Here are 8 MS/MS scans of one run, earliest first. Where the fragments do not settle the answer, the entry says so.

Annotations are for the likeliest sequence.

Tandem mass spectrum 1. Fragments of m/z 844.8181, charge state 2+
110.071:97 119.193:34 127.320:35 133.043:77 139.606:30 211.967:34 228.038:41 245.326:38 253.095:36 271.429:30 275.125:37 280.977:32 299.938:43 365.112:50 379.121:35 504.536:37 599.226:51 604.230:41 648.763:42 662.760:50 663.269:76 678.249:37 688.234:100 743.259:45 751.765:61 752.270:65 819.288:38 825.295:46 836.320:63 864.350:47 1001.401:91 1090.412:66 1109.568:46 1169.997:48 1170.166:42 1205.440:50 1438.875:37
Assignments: 365.112 (y3 +C(+57.02)GE) | 688.234 (y6 +HGE) | 825.295 (y7 +H) | 1090.412 (y9 +HQ) | 1205.440 (y10 +D) | 751.765 (y12(2+) +C(+57.02)H) | 599.226 (b5) | 864.350 (b7 +HQ) | 1001.401 (b8 +H) | 662.760 (b11(2+) +HGE) | 743.259 (y12-NH3(2+)) | 253.095 (int. HD) | 275.125 (int. HH) | 110.071 (Imm-H) | 133.043 (Imm-C(cam)) | 752.270 (y12(2+)+i)
Sequences that fit:
#1 SVC(+57.02)HDHQHHGEC(+57.02)GE	0.90

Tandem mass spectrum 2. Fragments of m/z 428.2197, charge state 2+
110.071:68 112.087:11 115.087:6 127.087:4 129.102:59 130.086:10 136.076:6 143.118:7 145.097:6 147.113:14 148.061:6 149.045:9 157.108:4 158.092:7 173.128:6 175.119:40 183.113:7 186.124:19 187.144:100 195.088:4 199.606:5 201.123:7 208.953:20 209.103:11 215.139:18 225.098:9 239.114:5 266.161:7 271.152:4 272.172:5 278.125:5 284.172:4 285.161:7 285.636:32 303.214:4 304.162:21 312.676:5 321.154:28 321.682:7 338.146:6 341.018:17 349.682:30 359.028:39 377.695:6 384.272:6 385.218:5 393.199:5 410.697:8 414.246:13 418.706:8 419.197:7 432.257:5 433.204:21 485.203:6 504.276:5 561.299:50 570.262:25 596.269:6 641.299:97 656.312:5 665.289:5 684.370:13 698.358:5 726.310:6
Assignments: 175.119 (y1 +R) | 304.162 (y2 +E) | 433.204 (y3 +E) | 570.262 (y4 +H) | 285.636 (y4(2+)) | 641.299 (y5 +A) | 321.154 (y5(2+)) | 377.695 (y6(2+) +I) | 215.139 (b2 +TI) | 157.108 (y1-H2O) | 158.092 (y1-NH3) | 187.144 (a2) | 209.103 (int. AH) | 338.146 (int. AHE) | 110.071 (Imm-H) | 112.087 (Imm-R-NH3)
Sequences that fit:
#1 TIAHEER	0.99

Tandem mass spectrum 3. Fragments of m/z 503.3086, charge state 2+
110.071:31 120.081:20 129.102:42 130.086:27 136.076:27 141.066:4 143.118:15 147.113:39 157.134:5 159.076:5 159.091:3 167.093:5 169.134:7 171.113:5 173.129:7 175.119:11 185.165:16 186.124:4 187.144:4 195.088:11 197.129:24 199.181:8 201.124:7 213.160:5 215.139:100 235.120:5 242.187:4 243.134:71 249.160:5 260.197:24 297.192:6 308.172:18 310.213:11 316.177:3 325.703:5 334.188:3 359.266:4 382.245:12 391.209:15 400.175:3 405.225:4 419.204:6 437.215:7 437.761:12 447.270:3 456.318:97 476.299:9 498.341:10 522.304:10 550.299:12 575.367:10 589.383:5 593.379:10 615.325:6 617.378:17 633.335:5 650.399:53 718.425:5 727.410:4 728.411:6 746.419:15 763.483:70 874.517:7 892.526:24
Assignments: 147.113 (y1 +K) | 260.197 (y2 +I) | 359.266 (y3 +V) | 456.318 (y4 +P) | 593.379 (y5 +H) | 297.192 (y5(2+)) | 650.399 (y6 +G) | 325.703 (y6(2+)) | 763.483 (y7 +I) | 382.245 (y7(2+)) | 892.526 (y8 +E) | 243.134 (b2 +LE) | 550.299 (b5 +IGH) | 746.419 (b7 +PV) | 129.102 (y1-H2O) | 130.086 (y1-NH3) | 242.187 (y2-H2O) | 874.517 (y8-H2O) | 437.761 (y8-H2O(2+)) | 728.411 (b7-H2O) | 215.139 (a2) | 522.304 (a5) | 718.425 (a7) | 143.118 (int. IG-CO) | 167.093 (int. GH-CO) | 169.134 (int. PV-CO) | 171.113 (int. IG) | 185.165 (int. VI-CO) | 195.088 (int. GH) | 197.129 (int. PV) | 213.160 (int. VI) | 235.120 (int. HP) | 308.172 (int. IGH) | 310.213 (int. PVI) | 334.188 (int. HPV) | 391.209 (int. GHPV) | 405.225 (int. IGHP) | 437.215 (int. EIGH) | 447.270 (int. HPVI) | 110.071 (Imm-H)
Sequences that fit:
#1 LEIGHPVIK	0.99

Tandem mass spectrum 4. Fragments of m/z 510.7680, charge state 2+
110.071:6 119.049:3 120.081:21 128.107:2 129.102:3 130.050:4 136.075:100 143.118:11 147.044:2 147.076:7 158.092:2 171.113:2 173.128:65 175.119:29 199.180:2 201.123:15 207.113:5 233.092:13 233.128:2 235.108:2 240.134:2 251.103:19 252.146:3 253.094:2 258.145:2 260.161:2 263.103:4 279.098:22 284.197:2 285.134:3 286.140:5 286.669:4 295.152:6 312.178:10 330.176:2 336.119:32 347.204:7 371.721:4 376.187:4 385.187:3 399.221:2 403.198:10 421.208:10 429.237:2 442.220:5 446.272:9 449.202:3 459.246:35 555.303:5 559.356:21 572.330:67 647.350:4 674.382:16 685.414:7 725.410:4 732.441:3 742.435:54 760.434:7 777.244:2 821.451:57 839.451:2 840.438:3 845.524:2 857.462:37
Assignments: 175.119 (y1 +R) | 312.178 (y2 +H) | 459.246 (y3 +F) | 572.330 (y4 +I) | 286.669 (y4(2+)) | 685.414 (y5 +I) | 742.435 (y6 +G) | 371.721 (y6(2+)) | 857.462 (y7 +D) | 429.237 (y7(2+)) | 279.098 (b2 +YD) | 336.119 (b3 +G) | 449.202 (b4 +I) | 158.092 (y1-NH3) | 295.152 (y2-NH3) | 442.220 (y3-NH3) | 555.303 (y4-NH3) | 725.410 (y6-NH3) | 839.451 (y7-H2O) | 840.438 (y7-NH3) | 251.103 (a2) | 421.208 (a4) | 143.118 (int. GI-CO) | 171.113 (int. GI) | 284.197 (int. GII) | 285.134 (int. FH) | 286.140 (int. DGI) | 399.221 (int. DGII) | 110.071 (Imm-H) | 120.081 (Imm-F) | 136.075 (Imm-Y)
Sequences that fit:
#1 YDGIIFHR	0.99

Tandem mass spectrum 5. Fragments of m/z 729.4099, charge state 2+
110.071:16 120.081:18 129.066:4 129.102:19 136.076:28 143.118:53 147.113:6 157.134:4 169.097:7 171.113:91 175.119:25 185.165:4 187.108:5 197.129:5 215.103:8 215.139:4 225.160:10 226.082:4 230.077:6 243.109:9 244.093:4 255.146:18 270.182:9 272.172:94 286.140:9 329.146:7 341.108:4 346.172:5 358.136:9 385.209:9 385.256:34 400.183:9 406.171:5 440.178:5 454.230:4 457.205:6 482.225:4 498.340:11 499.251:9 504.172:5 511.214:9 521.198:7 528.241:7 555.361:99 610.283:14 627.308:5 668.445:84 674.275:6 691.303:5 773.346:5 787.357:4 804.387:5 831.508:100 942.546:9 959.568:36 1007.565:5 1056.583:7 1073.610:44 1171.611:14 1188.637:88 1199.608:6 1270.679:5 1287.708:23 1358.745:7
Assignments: 175.119 (y1 +R) | 272.172 (y2 +P) | 385.256 (y3 +I) | 498.340 (y4 +L) | 555.361 (y5 +G) | 668.445 (y6 +L) | 831.508 (y7 +Y) | 959.568 (y8 +Q) | 1073.610 (y9 +N) | 1188.637 (y10 +D) | 1287.708 (y11 +V) | 1358.745 (y12 +A) | 171.113 (b2 +VA) | 270.182 (b3 +V) | 385.209 (b4 +D) | 499.251 (b5 +N) | 627.308 (b6 +Q) | 255.146 (y2-NH3) | 942.546 (y8-NH3) | 1056.583 (y9-NH3) | 1171.611 (y10-NH3) | 1270.679 (y11-NH3) | 482.225 (b5-NH3) | 610.283 (b6-NH3) | 773.346 (b7-NH3) | 143.118 (a2) | 187.108 (int. VD-CO) | 215.103 (int. VD) | 230.077 (int. DN) | 243.109 (int. NQ) | 286.140 (int. AVD) | 329.146 (int. VDN) | 358.136 (int. DNQ) | 400.183 (int. AVDN) | 406.171 (int. NQY) | 457.205 (int. VDNQ) | 521.198 (int. DNQY) | 136.076 (Imm-Y)
Sequences that fit:
#1 VAVDNQYLGLIPR	0.99

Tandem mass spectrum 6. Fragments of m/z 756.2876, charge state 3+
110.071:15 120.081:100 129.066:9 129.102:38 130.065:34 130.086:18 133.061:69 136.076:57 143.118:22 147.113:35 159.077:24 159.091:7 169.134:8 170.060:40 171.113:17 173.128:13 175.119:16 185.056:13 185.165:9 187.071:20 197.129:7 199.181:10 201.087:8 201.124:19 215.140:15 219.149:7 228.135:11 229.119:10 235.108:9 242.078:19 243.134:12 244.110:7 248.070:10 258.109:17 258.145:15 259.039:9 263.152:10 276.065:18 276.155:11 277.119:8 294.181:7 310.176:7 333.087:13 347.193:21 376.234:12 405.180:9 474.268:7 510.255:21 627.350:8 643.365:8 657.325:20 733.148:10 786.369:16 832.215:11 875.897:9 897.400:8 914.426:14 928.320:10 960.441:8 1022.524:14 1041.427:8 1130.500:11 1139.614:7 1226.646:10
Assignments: 147.113 (y1 +K) | 276.155 (y2 +E) | 347.193 (y3 +A) | 510.255 (y4 +Y) | 657.325 (y5 +F) | 786.369 (y6 +E) | 914.426 (y7 +Q) | 1130.500 (y9 +SE) | 276.065 (b2 +DC(+57.02)) | 333.087 (b3 +G) | 733.148 (b6 +AE(+52.91)F) | 832.215 (b7 +V) | 129.102 (y1-H2O) | 130.086 (y1-NH3) | 258.145 (y2-H2O) | 897.400 (y7-NH3) | 248.070 (a2) | 405.180 (int. QEF) | 120.081 (Imm-F) | 136.076 (Imm-Y)
Sequences that fit:
#1 DC(+57.02)GAEFVFSASEQEFYAEK, carrying an iron(III) ion in place of three protons (+52.911 Da) at an undetermined site	0.90

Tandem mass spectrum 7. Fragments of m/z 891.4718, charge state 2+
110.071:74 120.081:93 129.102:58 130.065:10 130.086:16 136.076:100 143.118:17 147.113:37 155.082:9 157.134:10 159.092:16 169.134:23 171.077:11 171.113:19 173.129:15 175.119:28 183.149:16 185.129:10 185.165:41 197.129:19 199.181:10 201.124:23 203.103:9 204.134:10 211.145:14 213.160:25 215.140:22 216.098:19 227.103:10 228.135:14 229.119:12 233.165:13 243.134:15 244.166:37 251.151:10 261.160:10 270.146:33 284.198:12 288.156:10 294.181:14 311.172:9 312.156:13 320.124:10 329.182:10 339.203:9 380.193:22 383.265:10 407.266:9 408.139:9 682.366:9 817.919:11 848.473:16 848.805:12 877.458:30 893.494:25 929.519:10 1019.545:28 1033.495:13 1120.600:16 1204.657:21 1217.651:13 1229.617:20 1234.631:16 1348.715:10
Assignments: 147.113 (y1 +K) | 204.134 (y2 +G) | 1019.545 (y9) | 1234.631 (y11 +NT) | 288.156 (b3 +STV) | 129.102 (y1-H2O) | 130.086 (y1-NH3) | 171.077 (b2-H2O) | 270.146 (b3-H2O) | 311.172 (int. LNT-H2O) | 329.182 (int. LNT) | 120.081 (Imm-F)
Sequences that fit:
#1 STVFLNTPSFLEELGK	0.80

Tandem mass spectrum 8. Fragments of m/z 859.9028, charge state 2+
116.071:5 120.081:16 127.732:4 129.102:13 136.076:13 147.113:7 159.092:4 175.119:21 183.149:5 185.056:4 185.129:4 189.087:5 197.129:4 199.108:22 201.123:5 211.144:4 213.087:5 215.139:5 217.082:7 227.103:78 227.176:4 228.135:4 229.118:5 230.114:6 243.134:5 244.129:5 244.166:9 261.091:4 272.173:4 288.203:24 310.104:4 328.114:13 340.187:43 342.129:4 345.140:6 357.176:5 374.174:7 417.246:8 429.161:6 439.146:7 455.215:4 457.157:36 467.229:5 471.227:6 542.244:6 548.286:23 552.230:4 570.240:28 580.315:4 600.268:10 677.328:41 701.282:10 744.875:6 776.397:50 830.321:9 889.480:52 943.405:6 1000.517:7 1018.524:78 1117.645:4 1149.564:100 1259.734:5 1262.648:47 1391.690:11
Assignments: 175.119 (y1 +R) | 288.203 (y2 +I) | 417.246 (y3 +E) | 548.286 (y4 +M) | 677.328 (y5 +E) | 776.397 (y6 +V) | 889.480 (y7 +L) | 1018.524 (y8 +E) | 1149.564 (y9 +M) | 1262.648 (y10 +L) | 1391.690 (y11 +E) | 744.875 (y12(2+) +P) | 328.114 (b3 +DDP) | 457.157 (b4 +E) | 570.240 (b5 +L) | 701.282 (b6 +M) | 830.321 (b7 +E) | 943.405 (b8 +L) | 1000.517 (y8-H2O) | 310.104 (b3-H2O) | 439.146 (b4-H2O) | 552.230 (b5-H2O) | 429.161 (a4) | 542.244 (a5) | 199.108 (int. PE-CO) | 201.123 (int. VE-CO) | 213.087 (int. DP) | 215.139 (int. EL-CO) | 227.103 (int. PE) | 229.118 (int. VE) | 243.134 (int. EL) | 261.091 (int. ME) | 340.187 (int. PEL) | 342.129 (int. DPE) | 374.174 (int. ELM) | 455.215 (int. DPEL) | 471.227 (int. PELM) | 600.268 (int. PELME)
Sequences that fit:
#1 DDPELMELVEMEIR	0.99

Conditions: The proteins underwent trypsin digestion. Spectra were acquired by HCD fragmentation; the instrument was Orbitrap Exploris 480.